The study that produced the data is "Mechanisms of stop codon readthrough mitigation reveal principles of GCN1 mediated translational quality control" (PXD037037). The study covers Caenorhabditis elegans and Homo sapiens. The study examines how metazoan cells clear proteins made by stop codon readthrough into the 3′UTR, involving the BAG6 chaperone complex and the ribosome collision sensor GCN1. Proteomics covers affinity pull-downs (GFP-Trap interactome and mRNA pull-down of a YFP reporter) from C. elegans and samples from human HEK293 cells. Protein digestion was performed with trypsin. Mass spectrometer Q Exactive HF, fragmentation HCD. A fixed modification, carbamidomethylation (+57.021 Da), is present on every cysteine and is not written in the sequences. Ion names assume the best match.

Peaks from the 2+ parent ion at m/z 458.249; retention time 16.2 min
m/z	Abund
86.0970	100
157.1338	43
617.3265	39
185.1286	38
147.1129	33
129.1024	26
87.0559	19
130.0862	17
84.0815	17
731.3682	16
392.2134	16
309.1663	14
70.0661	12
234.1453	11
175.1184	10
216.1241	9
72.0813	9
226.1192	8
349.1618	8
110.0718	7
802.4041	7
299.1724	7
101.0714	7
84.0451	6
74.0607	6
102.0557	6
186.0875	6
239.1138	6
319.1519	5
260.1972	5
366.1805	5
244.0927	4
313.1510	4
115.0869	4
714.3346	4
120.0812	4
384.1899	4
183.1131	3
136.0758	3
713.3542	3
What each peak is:
147.1129 → y1
234.1453 → y2
392.2134 → y4
617.3265 → y6
309.1663 → y6++
731.3682 → y7
802.4041 → y8
185.1286 → b2
299.1724 → b3
129.1024 → y1-H2O
130.0862 → y1-NH3
713.3542 → y7-H2O
714.3346 → y7-NH3
157.1338 → a2
186.0875 → internal AN
226.1192 → internal PQ
313.1510 → internal PQS
384.1899 → internal PQSA
70.0661 → immonium P
84.0451 → immonium Q-NH3
84.0815 → immonium K-NH3
86.0970 → immonium L/I
87.0559 → immonium N
101.0714 → immonium Q
Ranked matches:
1. LANPQSASK 99%
PTMs: none
Share of listed intensity explained: 83%
Bonds covered: 6 of 8
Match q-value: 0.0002
Residues the ladder does not order: P4-Q5, S6-A7